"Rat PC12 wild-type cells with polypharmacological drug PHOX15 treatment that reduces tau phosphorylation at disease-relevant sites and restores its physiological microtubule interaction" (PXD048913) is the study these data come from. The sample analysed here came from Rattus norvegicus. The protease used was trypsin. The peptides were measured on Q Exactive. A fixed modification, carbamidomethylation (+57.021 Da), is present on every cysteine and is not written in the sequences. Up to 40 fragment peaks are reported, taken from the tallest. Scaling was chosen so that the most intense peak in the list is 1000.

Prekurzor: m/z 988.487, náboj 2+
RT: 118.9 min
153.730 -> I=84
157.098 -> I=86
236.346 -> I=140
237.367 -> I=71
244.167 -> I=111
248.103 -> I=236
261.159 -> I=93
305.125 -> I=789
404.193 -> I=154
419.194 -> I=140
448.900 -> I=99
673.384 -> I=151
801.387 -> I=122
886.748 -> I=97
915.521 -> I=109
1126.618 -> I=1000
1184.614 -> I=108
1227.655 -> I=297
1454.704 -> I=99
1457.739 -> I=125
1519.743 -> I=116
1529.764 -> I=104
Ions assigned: 244.167 -> y2 +PK; 673.384 -> y7; 915.521 -> y9 +LE; 1126.618 -> y11 +PN; 1227.655 -> y12 +T; 1457.739 -> y14 +TE; 248.103 -> b2 +(+43.01)-GF; 305.125 -> b3 +G; 404.193 -> b4 +V; 157.098 -> int(GV); 419.194 -> int(FGVD)
Call: (+43.01)-GFGVDTETPNLEGTLTGPK (good)
Mods: carbamylation on the N-terminus | Calculated mass: 1974.9535 Da | Share of listed intensity explained: 74% | Cleavages seen: 9 of 18 | Protein's organism: Rattus norvegicus | Observed mass: 1974.959 Da | Residues the ladder does not order: G1-F2, T6-E7, P9-N10, L11-E12, G13-G17, P18-K19